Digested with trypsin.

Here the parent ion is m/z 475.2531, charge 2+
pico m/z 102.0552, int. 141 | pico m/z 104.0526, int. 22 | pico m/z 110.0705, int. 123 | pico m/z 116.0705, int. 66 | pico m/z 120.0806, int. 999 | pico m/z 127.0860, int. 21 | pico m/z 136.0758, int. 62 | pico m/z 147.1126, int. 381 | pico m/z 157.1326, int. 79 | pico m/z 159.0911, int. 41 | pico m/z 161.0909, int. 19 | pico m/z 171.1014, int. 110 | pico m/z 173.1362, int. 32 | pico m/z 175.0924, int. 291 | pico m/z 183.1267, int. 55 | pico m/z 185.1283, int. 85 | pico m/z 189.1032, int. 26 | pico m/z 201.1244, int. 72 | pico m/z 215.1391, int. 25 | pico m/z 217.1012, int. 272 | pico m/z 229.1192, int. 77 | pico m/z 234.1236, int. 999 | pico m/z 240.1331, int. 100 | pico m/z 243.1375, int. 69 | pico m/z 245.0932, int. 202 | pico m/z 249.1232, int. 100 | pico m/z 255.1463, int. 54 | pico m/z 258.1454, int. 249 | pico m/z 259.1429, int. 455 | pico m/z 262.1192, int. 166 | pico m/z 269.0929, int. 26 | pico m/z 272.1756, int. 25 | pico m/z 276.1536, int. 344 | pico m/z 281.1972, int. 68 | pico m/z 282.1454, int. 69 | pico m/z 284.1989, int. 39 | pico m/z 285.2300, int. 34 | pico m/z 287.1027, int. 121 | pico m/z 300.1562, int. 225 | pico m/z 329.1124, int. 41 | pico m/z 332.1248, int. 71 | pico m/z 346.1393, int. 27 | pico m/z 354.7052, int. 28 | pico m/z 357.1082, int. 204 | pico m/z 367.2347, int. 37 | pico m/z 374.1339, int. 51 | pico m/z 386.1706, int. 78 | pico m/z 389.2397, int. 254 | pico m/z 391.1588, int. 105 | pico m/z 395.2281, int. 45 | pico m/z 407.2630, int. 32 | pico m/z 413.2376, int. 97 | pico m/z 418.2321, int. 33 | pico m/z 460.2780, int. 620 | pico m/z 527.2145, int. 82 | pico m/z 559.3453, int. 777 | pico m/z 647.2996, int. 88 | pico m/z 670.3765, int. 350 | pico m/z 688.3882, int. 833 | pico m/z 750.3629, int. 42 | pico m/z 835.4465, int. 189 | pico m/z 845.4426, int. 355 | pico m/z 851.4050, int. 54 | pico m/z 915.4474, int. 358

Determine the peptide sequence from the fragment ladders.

The neutral mass calculated from the precursor m/z 475.2531 and charge 2+ is 948.492 Da.

Here is the y series, read from the C-terminus and starting from water plus a proton (19.018):
y1 147.1126: +128.0948 = K
y2 276.1536: +129.0410 = E
y3 389.2397: +113.0861 = L/I
y4 460.2780: +71.0383 = A
y5 559.3453: +99.0673 = V
y6 688.3882: +129.0429 = E
y7 835.4465: +147.0583 = F
Gap from the last y ion to MH+: 114.05 = N

Start at 1.007 (a proton) and follow the b series from the N-terminus:
b2 262.1192: +261.1119 = a gap, perhaps F + N
b3 391.1588: +129.0396 = E

The peptide that matches is NFEVALEK, with a calculated mass of 948.492 Da. The steps do not tell L from I, so the letters chosen there are not shown by the ladders.

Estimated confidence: 99%
Marked peaks:
m/z 147.11: y(1)
m/z 276.15: y(2)
m/z 389.24: y(3)
m/z 460.28: y(4)
m/z 559.35: y(5)
m/z 688.39: y(6)
m/z 835.45: y(7)
m/z 418.23: y(7)²⁺
m/z 262.12: b(2)
m/z 391.16: b(3)
m/z 258.15: y(2)-H2O
m/z 670.38: y(6)-H2O
m/z 245.09: b(2)-NH3
m/z 374.13: b(3)-NH3
m/z 234.12: a(2)
m/z 157.13: int(AL-CO)
m/z 185.13: int(AL)
m/z 201.12: int(EV-CO)
m/z 229.12: int(EV)
m/z 282.15: int(EVA-H2O)
m/z 284.20: int(VAL)
m/z 300.16: int(EVA)
m/z 413.24: int(EVAL)
m/z 102.06: E immonium
m/z 120.08: F immonium